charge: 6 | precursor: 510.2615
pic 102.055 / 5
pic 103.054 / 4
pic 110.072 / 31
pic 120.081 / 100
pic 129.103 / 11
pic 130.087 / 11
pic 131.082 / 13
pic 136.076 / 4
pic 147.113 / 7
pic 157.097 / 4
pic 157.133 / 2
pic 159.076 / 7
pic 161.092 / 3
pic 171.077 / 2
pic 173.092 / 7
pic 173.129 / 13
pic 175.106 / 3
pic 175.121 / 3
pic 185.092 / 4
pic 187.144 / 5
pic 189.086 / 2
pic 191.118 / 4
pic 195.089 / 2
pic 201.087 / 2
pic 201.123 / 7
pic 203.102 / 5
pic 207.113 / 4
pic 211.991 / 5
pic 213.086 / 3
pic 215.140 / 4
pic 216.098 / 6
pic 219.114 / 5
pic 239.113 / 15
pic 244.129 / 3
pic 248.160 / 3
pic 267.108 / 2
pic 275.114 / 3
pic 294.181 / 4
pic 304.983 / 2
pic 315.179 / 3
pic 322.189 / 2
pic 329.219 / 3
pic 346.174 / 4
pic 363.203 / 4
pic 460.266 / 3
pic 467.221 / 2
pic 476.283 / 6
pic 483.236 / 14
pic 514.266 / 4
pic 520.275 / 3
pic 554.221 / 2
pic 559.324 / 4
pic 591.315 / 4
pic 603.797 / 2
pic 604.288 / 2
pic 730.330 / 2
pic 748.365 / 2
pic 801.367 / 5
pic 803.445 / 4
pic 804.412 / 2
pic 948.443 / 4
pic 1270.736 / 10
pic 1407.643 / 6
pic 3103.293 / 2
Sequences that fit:
  KSFLTSAETLIHGDLHTGSIFASEHETK [strong]
Chemical formula: C135H210N36O45; Calculated monoisotopic mass: 3055.5251 Da; Error: +0.1 ppm; Intensity explained: 71%; Bond coverage: 8 of 27; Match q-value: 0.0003; From protein: Methylthioribose kinase (mtnK, O31663); Organism: Bacillus subtilis; Measured neutral mass: 3055.525 Da; Order not shown by the fragments: K1-F3, T5-I20, S23-E24, H25-E26
Identified fragments:
y1: 147.113
y2: 248.160
y4: 514.266
y6: 730.330
y7: 801.367
y8: 948.443
b3: 363.203
b4: 476.283
y1-H2O: 129.103
y1-NH3: 130.087
b3-NH3: 346.174
b5-H2O: 559.324
int SA-CO: 131.082
int SA: 159.076
int TS-CO: 161.092
int TS-H2O: 171.077
int AE-CO: 173.092
int SI-CO: 173.129
int LT-CO: 187.144
int TS: 189.086
int FA-CO: 191.118
int HG: 195.089
int AE: 201.087
int SI: 201.123
int LT: 215.140
int FA: 219.114
int HT: 239.113
int EH: 267.108
int DLHT: 467.221
immonium E: 102.055
immonium H: 110.072
immonium F: 120.081

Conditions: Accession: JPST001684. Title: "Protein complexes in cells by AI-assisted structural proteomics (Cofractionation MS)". Organism: Bacillus subtilis subsp. subtilis str. 168. Protease for the digest: trypsin. Instrument of acquisition: Q Exactive.